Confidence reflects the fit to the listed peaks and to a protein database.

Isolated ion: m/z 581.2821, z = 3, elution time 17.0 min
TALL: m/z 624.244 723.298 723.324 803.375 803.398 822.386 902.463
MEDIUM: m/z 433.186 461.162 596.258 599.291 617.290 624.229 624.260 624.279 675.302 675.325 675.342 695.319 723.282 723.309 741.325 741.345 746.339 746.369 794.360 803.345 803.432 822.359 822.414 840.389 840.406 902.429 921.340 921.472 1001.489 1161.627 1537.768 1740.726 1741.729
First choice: EPDHYVVVGAQRDAW
ID confidence: 90%
Not ruled out: none found
Mods: none
Molecular formula: C78H112N22O24
Protein: Transferrin receptor protein 1 (TFRC, P02786)
Organism: Homo sapiens
Precursor neutral mass: 1740.824 Da
Residues whose order the peaks leave open: E1-V6, Q11-A14
Assigned peaks: 461.162 [b4-H2O]; 624.244 [b5-H2O]; 675.325 [y5]; 723.309 [b6-H2O]; 741.325 [b6]; 746.369 [y6]; 803.375 [y7]; 822.386 [b7-H2O]; 840.389 [b7]; 902.463 [y8]; 921.472 [b8-H2O]; 1001.489 [y9]; 1537.768 [b14]

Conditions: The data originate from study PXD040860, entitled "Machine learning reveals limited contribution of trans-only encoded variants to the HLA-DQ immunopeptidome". Origin (species): Homo sapiens. Sample details: run type: fraction series; strain: IHW09031; material: HLA-homozygous B lymphoblastoid cells; medium: RPMI with 15% fetal bovine serum and sodium pyruvate; extract: HLA-DQ-bound peptides (SPVL3 antibody affinity eluate); fraction: RP-HPLC fraction 20. Undigested sample; no protease applied. Measured on TripleTOF 5600.